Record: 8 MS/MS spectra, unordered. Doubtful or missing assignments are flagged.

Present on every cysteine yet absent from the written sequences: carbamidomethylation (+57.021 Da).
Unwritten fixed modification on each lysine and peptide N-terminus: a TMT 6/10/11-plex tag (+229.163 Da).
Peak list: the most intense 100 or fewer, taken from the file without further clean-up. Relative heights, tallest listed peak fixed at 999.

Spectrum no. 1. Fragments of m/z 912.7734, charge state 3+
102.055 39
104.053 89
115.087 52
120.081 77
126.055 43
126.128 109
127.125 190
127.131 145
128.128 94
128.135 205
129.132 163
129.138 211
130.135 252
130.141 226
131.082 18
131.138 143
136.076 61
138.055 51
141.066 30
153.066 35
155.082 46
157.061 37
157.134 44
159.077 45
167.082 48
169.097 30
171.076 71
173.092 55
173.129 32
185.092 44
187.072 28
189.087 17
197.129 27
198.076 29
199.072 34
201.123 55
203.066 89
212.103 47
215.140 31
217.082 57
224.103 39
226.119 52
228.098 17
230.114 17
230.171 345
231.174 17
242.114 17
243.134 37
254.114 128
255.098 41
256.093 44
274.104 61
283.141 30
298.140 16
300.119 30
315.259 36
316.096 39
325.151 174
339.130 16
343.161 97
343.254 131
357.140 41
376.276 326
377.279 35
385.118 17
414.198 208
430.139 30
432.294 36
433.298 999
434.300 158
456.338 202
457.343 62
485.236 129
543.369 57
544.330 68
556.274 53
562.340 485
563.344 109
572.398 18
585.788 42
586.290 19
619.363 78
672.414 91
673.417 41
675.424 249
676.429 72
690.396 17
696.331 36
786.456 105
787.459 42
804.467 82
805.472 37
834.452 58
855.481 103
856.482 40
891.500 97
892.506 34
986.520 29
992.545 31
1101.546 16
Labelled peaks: no ion series assigned
Possible identities: not identified
Measured neutral mass: 2735.298 Da

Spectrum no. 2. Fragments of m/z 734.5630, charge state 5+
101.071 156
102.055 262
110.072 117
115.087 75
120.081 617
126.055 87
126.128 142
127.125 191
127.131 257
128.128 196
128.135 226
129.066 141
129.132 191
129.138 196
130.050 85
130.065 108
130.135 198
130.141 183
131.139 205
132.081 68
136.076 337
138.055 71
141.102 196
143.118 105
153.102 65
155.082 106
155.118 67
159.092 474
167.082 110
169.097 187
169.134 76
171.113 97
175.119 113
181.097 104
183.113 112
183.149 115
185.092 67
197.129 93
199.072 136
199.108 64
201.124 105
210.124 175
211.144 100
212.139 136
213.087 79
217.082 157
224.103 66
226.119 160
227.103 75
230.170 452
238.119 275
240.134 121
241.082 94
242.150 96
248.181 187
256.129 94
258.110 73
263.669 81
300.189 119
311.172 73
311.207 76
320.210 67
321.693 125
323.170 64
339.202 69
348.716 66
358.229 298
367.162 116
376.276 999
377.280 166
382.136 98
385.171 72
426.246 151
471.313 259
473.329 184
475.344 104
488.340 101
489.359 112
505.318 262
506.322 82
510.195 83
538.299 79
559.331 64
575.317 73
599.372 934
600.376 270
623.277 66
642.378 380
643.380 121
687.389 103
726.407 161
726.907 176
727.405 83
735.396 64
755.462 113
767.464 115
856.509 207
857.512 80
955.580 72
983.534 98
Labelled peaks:
mz,ion
376.276,y1 +K
505.318,y2 +E
642.378,y3 +H
321.693,y3++
755.462,y4 +I
856.509,y5 +T
955.580,y6 +V
358.229,b1 +Q
471.313,b2 +L
599.372,b3 +Q
767.464,b5 +PA
983.534,b7 +SE
726.407,y11-H3PO4++
238.119,PAS-H2O internal
242.150,AGL internal
256.129,PAS internal
339.202,LQP internal
385.171,PASE internal
101.071,Q immonium
102.055,E immonium
110.072,H immonium
159.092,W immonium
230.170,intact tag
126.128,reporter
127.125,reporter
127.131,reporter
128.128,reporter
128.135,reporter
129.132,reporter
129.138,reporter
130.135,reporter
130.141,reporter
131.139,reporter
377.280,y1 M+1
506.322,y2 M+1
600.376,b3 M+1
643.380,y3 M+1
726.907,y11-H3PO4++ M+1
727.405,y11-H3PO4++ M+2
857.512,y5 M+1
Possible identities:
1. QLQPASELWS(ph)SDGAAGLVGS(ph)LQEVTIHEK, 45%
2. QLQPASELWSS(ph)DGAAGLVGS(ph)LQEVTIHEK, 45%
Measured neutral mass: 3667.779 Da

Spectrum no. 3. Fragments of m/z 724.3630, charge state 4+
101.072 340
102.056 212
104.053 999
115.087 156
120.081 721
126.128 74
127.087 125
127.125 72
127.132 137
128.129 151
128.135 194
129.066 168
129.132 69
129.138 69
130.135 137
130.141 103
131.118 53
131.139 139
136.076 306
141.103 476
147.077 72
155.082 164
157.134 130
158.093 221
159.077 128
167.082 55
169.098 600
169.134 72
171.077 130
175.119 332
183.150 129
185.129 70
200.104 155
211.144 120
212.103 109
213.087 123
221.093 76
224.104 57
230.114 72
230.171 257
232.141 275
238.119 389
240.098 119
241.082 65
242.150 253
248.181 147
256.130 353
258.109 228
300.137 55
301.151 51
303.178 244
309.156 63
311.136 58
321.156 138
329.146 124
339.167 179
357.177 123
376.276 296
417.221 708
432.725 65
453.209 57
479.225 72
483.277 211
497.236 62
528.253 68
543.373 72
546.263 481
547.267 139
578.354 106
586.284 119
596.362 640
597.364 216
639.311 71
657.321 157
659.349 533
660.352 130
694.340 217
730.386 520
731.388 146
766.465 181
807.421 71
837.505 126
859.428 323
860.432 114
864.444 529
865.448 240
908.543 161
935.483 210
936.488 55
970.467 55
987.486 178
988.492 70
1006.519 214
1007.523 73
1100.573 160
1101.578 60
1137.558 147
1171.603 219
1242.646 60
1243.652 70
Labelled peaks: no ion series assigned
Possible identities: unidentified
Measured neutral mass: 2893.423 Da

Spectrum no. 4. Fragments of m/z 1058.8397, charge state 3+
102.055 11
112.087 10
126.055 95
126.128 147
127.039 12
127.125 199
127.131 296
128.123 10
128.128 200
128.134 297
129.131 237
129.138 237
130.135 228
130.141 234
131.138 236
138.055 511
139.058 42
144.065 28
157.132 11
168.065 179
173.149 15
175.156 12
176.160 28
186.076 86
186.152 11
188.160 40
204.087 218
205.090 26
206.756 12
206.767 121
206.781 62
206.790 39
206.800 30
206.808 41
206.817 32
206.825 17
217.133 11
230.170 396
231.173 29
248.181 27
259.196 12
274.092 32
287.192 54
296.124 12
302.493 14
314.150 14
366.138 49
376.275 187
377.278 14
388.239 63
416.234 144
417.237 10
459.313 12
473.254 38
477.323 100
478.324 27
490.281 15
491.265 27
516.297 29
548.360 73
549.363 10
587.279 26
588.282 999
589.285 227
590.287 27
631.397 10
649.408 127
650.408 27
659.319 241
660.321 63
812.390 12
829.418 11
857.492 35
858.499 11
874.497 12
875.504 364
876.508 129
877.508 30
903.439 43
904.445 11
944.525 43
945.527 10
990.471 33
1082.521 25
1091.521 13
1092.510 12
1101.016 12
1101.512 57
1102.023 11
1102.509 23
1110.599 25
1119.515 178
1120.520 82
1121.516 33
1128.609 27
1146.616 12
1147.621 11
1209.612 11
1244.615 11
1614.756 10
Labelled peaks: no ion series assigned
Possible identities: no confident match
Measured neutral mass: 3173.497 Da

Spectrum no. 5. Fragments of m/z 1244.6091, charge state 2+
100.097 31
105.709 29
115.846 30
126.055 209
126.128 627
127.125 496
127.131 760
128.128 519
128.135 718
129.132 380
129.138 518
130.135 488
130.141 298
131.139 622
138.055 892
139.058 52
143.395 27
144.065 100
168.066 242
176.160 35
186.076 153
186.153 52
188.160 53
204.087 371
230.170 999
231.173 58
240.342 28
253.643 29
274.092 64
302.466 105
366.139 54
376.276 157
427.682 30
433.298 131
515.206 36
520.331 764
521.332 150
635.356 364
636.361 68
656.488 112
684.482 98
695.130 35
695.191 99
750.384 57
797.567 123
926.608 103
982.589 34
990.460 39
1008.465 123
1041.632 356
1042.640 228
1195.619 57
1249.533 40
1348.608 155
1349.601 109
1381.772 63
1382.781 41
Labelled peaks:
mz,ion
376.276,y1 +K
433.298,y2 +G
520.331,y3 +S
635.356,y4 +D
750.384,y5 +D
1008.465,y7 +EE
684.482,b2 +PK
797.567,b3 +I
926.608,b4 +E
1041.632,b5 +D
990.460,y7-H2O
1249.533,y10-H3PO4
1348.608,y11-H3PO4
1381.772,b9-H3PO4
656.488,a2
230.170,intact tag
126.128,reporter
127.125,reporter
127.131,reporter
128.128,reporter
128.135,reporter
129.132,reporter
129.138,reporter
130.135,reporter
130.141,reporter
131.139,reporter
231.173,intact tag M+1
521.332,y3 M+1
636.361,y4 M+1
1042.640,b5 M+1
1349.601,y11-H3PO4 M+1
1382.781,b9-H3PO4 M+1
Possible identities:
1. PKIEDVGS(ph)DEEDDSGK with an M+1 precursor, 99%
Chemical formula: C93[13C]12H171N21[15N]3O42P; Measured neutral mass: 2487.204 Da (M+1 peak)

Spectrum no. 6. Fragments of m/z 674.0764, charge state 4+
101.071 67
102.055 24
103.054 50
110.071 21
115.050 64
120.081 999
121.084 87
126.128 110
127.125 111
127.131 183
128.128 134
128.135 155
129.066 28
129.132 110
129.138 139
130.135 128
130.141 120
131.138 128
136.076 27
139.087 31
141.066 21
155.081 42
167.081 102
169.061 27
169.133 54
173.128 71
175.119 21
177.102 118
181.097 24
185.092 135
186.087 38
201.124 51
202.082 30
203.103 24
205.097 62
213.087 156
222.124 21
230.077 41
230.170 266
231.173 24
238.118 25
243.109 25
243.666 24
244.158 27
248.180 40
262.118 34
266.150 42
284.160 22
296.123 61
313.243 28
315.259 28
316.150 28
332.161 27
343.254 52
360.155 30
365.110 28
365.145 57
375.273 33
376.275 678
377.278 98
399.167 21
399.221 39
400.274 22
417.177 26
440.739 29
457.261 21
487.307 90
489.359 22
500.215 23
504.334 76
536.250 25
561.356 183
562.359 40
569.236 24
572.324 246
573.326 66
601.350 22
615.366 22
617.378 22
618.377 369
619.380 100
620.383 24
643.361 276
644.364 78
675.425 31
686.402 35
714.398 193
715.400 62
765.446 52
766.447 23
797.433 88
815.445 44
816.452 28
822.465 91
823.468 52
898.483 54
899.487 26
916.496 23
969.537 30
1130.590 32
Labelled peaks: no ion series assigned
Possible identities: unknown
Measured neutral mass: 2692.276 Da

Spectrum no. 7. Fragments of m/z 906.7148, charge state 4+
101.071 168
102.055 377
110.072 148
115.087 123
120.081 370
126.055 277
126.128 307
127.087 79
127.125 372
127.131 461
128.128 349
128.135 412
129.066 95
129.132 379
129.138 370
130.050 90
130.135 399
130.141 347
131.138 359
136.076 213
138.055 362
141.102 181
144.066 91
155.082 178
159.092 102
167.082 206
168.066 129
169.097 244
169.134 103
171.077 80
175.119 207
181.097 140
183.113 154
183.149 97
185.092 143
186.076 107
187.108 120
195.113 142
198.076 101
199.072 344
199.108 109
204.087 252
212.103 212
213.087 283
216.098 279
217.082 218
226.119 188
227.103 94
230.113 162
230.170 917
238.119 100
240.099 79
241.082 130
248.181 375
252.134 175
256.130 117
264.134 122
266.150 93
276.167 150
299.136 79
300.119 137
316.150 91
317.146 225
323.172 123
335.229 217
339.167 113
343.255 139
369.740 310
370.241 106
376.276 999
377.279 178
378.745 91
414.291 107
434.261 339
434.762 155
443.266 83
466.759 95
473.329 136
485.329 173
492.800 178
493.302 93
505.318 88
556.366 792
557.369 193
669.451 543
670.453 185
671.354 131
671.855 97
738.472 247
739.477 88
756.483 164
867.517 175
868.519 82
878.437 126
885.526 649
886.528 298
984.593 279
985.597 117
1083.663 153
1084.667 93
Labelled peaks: no ion series assigned
Possible identities: unassigned
Measured neutral mass: 3622.830 Da

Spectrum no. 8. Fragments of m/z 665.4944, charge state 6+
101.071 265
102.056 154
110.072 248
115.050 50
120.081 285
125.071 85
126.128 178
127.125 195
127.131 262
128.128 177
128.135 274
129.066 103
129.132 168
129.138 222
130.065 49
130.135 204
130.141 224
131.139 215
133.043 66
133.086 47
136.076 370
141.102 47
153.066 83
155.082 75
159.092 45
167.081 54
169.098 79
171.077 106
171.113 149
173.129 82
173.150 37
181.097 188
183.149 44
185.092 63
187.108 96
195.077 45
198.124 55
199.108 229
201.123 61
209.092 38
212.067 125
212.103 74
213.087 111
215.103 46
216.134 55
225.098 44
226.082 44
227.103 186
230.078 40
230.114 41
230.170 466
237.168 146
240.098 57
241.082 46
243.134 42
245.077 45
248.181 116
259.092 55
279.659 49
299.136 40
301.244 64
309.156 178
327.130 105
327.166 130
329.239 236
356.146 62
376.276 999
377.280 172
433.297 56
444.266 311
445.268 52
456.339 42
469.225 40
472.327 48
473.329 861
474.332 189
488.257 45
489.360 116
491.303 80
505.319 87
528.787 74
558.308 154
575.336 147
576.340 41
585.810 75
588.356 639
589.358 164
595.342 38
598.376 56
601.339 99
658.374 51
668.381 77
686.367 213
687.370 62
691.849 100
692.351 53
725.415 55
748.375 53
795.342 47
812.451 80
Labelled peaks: no ion series assigned
Possible identities: no reliable match
Measured neutral mass: 3986.923 Da

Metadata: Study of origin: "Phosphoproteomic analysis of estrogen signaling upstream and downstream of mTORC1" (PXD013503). Sample: Homo sapiens. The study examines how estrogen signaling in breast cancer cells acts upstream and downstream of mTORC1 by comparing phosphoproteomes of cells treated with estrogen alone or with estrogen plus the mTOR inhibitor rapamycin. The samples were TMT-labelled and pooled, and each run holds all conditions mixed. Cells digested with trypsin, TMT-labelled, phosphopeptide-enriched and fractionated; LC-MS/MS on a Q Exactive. Measurements were performed with Q Exactive as the instrument.